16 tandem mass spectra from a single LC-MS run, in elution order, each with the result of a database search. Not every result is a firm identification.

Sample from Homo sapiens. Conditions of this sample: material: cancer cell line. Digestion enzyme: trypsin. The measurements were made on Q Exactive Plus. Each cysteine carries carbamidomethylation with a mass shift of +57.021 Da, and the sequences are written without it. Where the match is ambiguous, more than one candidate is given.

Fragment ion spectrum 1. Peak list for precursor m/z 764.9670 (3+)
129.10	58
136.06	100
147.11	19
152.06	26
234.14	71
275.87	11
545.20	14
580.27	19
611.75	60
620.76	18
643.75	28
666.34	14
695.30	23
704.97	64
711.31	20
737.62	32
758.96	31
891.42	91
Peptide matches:
- EYDHM[Oxidation]NGSRES[Phospho]PVDCSVSK	75%
- EYDHM[Oxidation]NGS[Phospho]RESPVDCSVSK	15%
The peaks do not settle the modification site.
Measured neutral mass: 2291.879 Da
Matched peaks (best match):
| m/z | ion |
|---|---|
| 147.11 | y1 |
| 234.14 | y2 |
| 580.27 | y5 |
| 695.30 | y6 |
| 891.42 | y8 |
| 545.20 | b4 |
| 129.10 | y1-H2O |
| 758.96 | p-H2O^3 |

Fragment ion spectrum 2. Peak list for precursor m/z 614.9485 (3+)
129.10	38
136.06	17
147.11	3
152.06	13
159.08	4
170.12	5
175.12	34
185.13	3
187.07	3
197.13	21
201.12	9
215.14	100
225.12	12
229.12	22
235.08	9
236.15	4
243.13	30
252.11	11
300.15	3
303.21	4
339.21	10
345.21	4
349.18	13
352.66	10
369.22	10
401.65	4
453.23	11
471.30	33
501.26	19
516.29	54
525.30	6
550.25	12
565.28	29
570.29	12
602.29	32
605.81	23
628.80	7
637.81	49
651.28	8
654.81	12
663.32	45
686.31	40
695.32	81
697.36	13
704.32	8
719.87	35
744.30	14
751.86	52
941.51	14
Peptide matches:
- EIIDASDKEGM[Oxidation]S[Phospho]PAKR	99%
Elemental formula: C72H124N21O31PS | Calculated mass: 1841.8230 Da | Error: +0.3 ppm | Explained intensity: 57% | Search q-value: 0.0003 | Measured neutral mass: 1841.824 Da
Matched peaks:
| m/z | ion |
|---|---|
| 175.12 | y1 |
| 303.21 | y2 |
| 471.30 | y4 |
| 236.15 | y4^2 |
| 550.25 | y9^2 |
| 651.28 | y11^2 |
| 744.30 | y13^2 |
| 243.13 | b2 |
| 501.26 | y9-H3PO4^2 |
| 602.29 | y11-H3PO4^2 |
| 637.81 | y12-H3PO4^2 |
| 695.32 | y13-H3PO4^2 |
| 751.86 | y14-H3PO4^2 |
| 225.12 | b2-H2O |
| 453.23 | b4-H2O |
| 686.31 | b13-H3PO4^2 |
| 215.14 | a2 |
| 159.08 | int. AS |
| 187.07 | int. DA |
| 201.12 | int. ID-CO |
| 229.12 | int. ID |
| 300.15 | int. IDA |

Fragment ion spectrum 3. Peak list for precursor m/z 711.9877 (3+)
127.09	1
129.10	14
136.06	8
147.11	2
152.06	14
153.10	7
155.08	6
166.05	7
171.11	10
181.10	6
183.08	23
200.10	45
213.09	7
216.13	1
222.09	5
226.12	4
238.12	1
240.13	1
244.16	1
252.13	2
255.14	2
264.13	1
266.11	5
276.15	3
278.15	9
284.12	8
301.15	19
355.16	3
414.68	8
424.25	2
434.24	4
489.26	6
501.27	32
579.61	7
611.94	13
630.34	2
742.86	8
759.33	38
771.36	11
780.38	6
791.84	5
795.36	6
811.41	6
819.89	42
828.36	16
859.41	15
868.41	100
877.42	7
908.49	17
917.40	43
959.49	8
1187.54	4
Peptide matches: not identified
Measured neutral mass: 2132.941 Da

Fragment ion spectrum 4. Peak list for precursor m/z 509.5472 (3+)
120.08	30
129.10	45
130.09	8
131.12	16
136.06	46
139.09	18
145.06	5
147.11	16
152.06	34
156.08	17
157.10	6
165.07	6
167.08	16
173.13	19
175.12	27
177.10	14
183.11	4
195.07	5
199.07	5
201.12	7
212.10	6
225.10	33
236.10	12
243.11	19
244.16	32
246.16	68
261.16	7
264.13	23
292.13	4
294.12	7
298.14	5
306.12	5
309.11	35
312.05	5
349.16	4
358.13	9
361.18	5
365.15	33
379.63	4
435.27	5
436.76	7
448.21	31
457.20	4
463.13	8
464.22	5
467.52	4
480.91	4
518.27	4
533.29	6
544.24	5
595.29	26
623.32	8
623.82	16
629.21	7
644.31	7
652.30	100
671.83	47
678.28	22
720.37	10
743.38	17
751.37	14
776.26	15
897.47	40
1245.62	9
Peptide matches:
- SHS[Phospho]APSEVGFSDAR	90%
- S[Phospho]HSAPSEVGFSDAR	5%
The peaks do not settle the modification site.
Elemental formula: C60H92N19O26P | Calculated mass: 1525.6199 Da | Error: -0.1 ppm | Explained intensity: 45% | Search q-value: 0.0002 | Measured neutral mass: 1525.620 Da
Matched peaks (best match):
| m/z | ion |
|---|---|
| 175.12 | y1 |
| 246.16 | y2 |
| 361.18 | y3 |
| 448.21 | y4 |
| 595.29 | y5 |
| 298.14 | y5^2 |
| 652.30 | y6 |
| 751.37 | y7 |
| 225.10 | b2 |
| 463.13 | b4 |
| 776.26 | b7 |
| 294.12 | b3-H3PO4 |
| 365.15 | b4-H3PO4 |
| 629.21 | b6-H2O |
| 678.28 | b7-H3PO4 |
| 379.63 | b7-H2O^2 |
| 129.10 | int. VG-CO |
| 157.10 | int. VG |
| 292.13 | int. GFS |
| 120.08 | immonium F |

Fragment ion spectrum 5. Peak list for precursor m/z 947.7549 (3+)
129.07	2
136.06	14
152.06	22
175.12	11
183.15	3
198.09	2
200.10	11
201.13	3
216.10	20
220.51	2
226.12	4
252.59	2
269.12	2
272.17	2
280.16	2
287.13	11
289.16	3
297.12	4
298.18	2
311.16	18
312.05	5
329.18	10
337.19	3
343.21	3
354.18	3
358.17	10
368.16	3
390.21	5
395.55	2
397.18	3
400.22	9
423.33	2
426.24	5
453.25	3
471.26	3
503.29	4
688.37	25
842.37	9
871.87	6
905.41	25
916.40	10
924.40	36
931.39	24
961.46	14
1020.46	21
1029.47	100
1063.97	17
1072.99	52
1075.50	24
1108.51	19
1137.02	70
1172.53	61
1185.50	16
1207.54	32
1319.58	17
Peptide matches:
- LSQAAGASPLS[Phospho]ESDKEDNGSEGQLTNR	50%
- LSQAAGASPLSES[Phospho]DKEDNGSEGQLTNR	45%
The peaks do not settle the modification site.
Measured neutral mass: 2840.243 Da
Matched peaks (best match):
| m/z | ion |
|---|---|
| 175.12 | y1 |
| 289.16 | y2 |
| 390.21 | y3 |
| 503.29 | y4 |
| 688.37 | y6 |
| 961.46 | y9 |
| 1075.50 | y10 |
| 1319.58 | y12 |
| 201.13 | b2 |
| 329.18 | b3 |
| 400.22 | b4 |
| 471.26 | b5 |
| 1172.53 | y11-H2O |
| 924.40 | y17-H3PO4^2 |
| 1029.47 | y19-H3PO4^2 |
| 1072.99 | y20-H3PO4^2 |
| 1108.51 | y21-H3PO4^2 |
| 1137.02 | y22-H3PO4^2 |
| 453.25 | b5-H2O |
| 129.07 | int. AG |
| 198.09 | int. SQ-H2O |
| 200.10 | int. QA |
| 216.10 | int. SQ |
| 269.12 | int. SQA-H2O |
| 280.16 | int. SPL-H2O |
| 287.13 | int. SQA |
| 298.18 | int. SPL |
| 358.17 | int. SQAA |

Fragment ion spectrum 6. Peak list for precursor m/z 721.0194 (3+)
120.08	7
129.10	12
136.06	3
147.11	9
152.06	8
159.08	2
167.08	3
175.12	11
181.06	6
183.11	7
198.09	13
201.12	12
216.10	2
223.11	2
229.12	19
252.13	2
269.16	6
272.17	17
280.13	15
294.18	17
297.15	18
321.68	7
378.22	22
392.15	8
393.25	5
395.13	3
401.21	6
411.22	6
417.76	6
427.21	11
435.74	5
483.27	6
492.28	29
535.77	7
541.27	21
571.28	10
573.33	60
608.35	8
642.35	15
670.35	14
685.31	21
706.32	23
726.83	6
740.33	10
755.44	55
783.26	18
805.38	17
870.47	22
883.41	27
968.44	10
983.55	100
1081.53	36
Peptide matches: no peptide assigned
Measured neutral mass: 2160.036 Da

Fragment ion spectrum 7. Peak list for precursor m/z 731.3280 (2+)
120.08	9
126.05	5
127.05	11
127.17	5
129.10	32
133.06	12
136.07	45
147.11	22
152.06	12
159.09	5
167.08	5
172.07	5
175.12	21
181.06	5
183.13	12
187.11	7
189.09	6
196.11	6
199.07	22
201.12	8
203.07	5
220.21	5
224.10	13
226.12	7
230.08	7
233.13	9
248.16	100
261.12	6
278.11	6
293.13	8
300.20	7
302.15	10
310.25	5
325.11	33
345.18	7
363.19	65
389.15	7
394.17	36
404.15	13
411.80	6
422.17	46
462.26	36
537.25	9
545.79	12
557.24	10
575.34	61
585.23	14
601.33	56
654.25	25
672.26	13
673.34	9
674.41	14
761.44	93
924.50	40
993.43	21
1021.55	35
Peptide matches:
- ESGS[Phospho]PYSVLVDTK	95%
Elemental formula: C60H97N14O26P | Calculated mass: 1460.6436 Da | Error: -1.5 ppm | Explained intensity: 55% | Measured neutral mass: 1460.641 Da
Matched peaks:
| m/z | ion |
|---|---|
| 147.11 | y1 |
| 248.16 | y2 |
| 363.19 | y3 |
| 462.26 | y4 |
| 575.34 | y5 |
| 674.41 | y6 |
| 761.44 | y7 |
| 924.50 | y8 |
| 1021.55 | y9 |
| 129.10 | y1-H2O |
| 345.18 | y3-H2O |
| 545.79 | y10-H3PO4^2 |
| 199.07 | b2-H2O |
| 189.09 | a2 |
| 187.11 | int. SV |
| 233.13 | int. PY-CO |
| 261.12 | int. PY |
| 136.07 | immonium Y |

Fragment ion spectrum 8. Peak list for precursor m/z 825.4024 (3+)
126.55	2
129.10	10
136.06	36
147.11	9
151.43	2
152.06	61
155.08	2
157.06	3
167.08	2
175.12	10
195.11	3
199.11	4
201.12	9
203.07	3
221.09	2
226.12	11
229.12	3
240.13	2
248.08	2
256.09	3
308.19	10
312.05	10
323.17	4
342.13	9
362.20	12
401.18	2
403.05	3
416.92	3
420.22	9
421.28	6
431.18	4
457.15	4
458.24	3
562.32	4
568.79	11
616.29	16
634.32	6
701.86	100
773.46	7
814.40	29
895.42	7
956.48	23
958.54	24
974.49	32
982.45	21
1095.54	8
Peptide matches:
- EVDKT[Phospho]PPPQPPLISSMDSISQK	90%
Elemental formula: C104H173N26O39PS | Calculated mass: 2473.1812 Da | Error: +1.7 ppm | Explained intensity: 45% | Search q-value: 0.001 | Measured neutral mass: 2473.185 Da
Matched peaks:
| m/z | ion |
|---|---|
| 147.11 | y1 |
| 362.20 | y3 |
| 562.32 | y5 |
| 895.42 | y8 |
| 982.45 | y9 |
| 1095.54 | y10 |
| 701.86 | y13^2 |
| 229.12 | b2 |
| 129.10 | y1-H2O |
| 974.49 | b9-H3PO4 |
| 201.12 | a2 |
| 308.19 | int. PPL |
| 323.17 | int. PPQ |
| 420.22 | int. PPPQ |
| 421.28 | int. PPLI |

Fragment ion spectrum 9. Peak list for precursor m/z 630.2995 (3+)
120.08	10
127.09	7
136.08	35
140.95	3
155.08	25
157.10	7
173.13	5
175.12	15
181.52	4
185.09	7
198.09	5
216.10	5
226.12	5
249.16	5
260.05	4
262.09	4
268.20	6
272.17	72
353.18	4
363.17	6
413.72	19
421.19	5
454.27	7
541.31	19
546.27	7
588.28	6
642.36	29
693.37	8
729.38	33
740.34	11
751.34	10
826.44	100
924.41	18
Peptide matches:
- GPASQFYITPSTSLS[Phospho]PR	98%
Elemental formula: C81H126N21O29P | Calculated mass: 1887.8768 Da | Error: -0.1 ppm | Explained intensity: 89% | Measured neutral mass: 1887.877 Da
Matched peaks:
| m/z | ion |
|---|---|
| 175.12 | y1 |
| 272.17 | y2 |
| 740.34 | y6 |
| 924.41 | y8 |
| 155.08 | b2 |
| 226.12 | b3 |
| 588.28 | b6 |
| 751.34 | b7 |
| 454.27 | y4-H3PO4 |
| 541.31 | y5-H3PO4 |
| 642.36 | y6-H3PO4 |
| 729.38 | y7-H3PO4 |
| 826.44 | y8-H3PO4 |
| 413.72 | y8-H3PO4^2 |
| 127.09 | a2 |
| 157.10 | int. PS-CO |
| 185.09 | int. PS |
| 198.09 | int. SQ-H2O |
| 216.10 | int. SQ |
| 363.17 | int. SQF |
| 120.08 | immonium F |
| 136.08 | immonium Y |

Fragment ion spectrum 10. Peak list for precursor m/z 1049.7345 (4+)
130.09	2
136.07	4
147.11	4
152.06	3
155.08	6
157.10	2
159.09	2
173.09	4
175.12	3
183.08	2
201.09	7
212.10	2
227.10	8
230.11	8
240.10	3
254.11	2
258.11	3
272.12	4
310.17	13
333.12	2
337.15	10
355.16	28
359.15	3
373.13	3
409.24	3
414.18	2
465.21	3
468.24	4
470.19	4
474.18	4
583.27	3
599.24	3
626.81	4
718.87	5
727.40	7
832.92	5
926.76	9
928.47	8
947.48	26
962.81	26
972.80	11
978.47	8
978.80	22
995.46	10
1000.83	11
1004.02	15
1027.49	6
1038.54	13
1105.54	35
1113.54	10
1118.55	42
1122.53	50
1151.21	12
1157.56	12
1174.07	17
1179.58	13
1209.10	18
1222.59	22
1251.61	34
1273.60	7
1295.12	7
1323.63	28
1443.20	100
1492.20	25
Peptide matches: unknown
Measured neutral mass: 4194.909 Da

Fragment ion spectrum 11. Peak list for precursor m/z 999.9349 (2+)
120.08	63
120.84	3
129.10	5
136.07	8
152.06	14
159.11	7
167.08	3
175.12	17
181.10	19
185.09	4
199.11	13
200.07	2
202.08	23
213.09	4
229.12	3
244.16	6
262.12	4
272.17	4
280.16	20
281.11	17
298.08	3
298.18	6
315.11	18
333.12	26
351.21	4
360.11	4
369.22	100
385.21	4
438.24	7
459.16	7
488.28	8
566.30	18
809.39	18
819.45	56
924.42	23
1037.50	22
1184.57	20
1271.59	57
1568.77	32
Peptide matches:
- NSMPTVSFLDQDQS[Phospho]PPR	99%
Elemental formula: C81H128N23O32PS | Calculated mass: 1997.8554 Da | Error: -0.1 ppm | Explained intensity: 77% | Measured neutral mass: 1997.855 Da
Matched peaks:
| m/z | ion |
|---|---|
| 175.12 | y1 |
| 272.17 | y2 |
| 369.22 | y3 |
| 202.08 | b2 |
| 333.12 | b3 |
| 351.21 | y3-H2O |
| 438.24 | y4-H3PO4 |
| 566.30 | y5-H3PO4 |
| 809.39 | y7-H3PO4 |
| 924.42 | y8-H3PO4 |
| 1037.50 | y9-H3PO4 |
| 1184.57 | y10-H3PO4 |
| 1271.59 | y11-H3PO4 |
| 1568.77 | y14-H3PO4 |
| 315.11 | b3-H2O |
| 181.10 | int. PT-H2O |
| 199.11 | int. PT |
| 229.12 | int. LD |
| 280.16 | int. PTV-H2O |
| 298.18 | int. PTV |
| 385.21 | int. PTVS |
| 120.08 | immonium F |

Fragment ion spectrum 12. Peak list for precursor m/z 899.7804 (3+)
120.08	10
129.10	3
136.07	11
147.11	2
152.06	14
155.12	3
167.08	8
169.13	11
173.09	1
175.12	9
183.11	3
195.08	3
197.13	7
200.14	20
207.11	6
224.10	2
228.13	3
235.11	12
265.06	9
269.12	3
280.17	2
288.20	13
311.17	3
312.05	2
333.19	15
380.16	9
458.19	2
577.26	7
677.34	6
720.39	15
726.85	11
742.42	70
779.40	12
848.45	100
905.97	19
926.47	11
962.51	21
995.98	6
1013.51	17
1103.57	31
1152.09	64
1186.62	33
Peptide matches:
- NIPS[Phospho]PGQLDPDTRIPVINLEDGTR	90%
Elemental formula: C112H186N33O42P | Calculated mass: 2696.3171 Da | Error: +0.9 ppm | Explained intensity: 59% | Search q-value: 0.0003 | Measured neutral mass: 2696.319 Da
Matched peaks:
| m/z | ion |
|---|---|
| 175.12 | y1 |
| 333.19 | y3 |
| 577.26 | y5 |
| 742.42 | y13^2 |
| 848.45 | y15^2 |
| 905.97 | y16^2 |
| 962.51 | y17^2 |
| 1103.57 | y20^2 |
| 228.13 | b2 |
| 1186.62 | y22-H3PO4^2 |
| 995.98 | b18-NH3^2 |
| 200.14 | a2 |
| 169.13 | int. PV-CO |
| 197.13 | int. PV |
| 265.06 | int. PS[Phospho] |

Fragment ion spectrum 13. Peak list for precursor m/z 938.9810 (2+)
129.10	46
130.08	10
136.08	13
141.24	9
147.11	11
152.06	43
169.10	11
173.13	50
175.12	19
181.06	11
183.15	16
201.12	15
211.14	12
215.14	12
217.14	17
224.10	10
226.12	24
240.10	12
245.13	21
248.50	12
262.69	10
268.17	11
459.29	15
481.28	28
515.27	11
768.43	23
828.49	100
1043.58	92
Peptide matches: no reliable match
Measured neutral mass: 1875.947 Da

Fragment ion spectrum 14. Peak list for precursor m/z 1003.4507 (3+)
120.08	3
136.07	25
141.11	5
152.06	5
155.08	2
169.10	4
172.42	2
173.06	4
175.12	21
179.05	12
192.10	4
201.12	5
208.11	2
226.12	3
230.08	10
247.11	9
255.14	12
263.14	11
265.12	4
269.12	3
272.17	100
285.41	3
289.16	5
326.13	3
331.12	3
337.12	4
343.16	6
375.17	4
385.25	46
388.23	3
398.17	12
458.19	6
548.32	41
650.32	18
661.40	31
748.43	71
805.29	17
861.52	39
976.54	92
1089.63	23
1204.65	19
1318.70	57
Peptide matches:
- YTQGTGGDEVDDSVS[Phospho]VNDIDLSLYIPR	40%
- YTQGTGGDEVDDS[Phospho]VSVNDIDLSLYIPR	35%
- YTQGT[Phospho]GGDEVDDSVSVNDIDLSLYIPR	10%
The peaks do not settle the modification site.
Measured neutral mass: 3007.330 Da
Matched peaks (best match):
| m/z | ion |
|---|---|
| 175.12 | y1 |
| 272.17 | y2 |
| 385.25 | y3 |
| 548.32 | y4 |
| 661.40 | y5 |
| 748.43 | y6 |
| 861.52 | y7 |
| 976.54 | y8 |
| 1089.63 | y9 |
| 1204.65 | y10 |
| 1318.70 | y11 |
| 265.12 | b2 |
| 255.14 | y2-NH3 |
| 247.11 | b2-H2O |
| 375.17 | b3-H2O |
| 173.06 | int. GD |
| 201.12 | int. LS |
| 230.08 | int. ND |
| 331.12 | int. TGGD |
| 343.16 | int. NDI |
| 458.19 | int. NDID |
| 136.07 | immonium Y |

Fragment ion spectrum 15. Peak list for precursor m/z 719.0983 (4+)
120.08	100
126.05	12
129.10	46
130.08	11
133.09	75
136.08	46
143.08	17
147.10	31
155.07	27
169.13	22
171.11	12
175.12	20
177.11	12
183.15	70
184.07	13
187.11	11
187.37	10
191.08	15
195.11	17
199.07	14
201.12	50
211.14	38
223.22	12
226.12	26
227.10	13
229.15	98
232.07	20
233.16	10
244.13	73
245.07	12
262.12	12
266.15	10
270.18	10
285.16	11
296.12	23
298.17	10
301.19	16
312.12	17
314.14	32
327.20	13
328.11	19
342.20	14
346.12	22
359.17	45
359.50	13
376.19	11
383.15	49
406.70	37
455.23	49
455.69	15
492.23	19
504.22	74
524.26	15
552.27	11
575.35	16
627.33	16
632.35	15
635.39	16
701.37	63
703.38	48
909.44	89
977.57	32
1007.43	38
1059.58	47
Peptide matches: no confident match
Measured neutral mass: 2872.364 Da

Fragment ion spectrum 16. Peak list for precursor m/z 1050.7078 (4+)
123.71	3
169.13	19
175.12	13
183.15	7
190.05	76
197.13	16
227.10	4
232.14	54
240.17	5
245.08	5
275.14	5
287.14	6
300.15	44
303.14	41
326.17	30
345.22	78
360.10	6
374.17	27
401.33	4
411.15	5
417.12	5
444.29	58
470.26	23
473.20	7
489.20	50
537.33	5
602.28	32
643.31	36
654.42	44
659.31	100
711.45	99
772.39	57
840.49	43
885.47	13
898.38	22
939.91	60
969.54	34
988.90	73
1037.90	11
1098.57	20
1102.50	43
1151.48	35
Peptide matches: unknown
Measured neutral mass: 4198.802 Da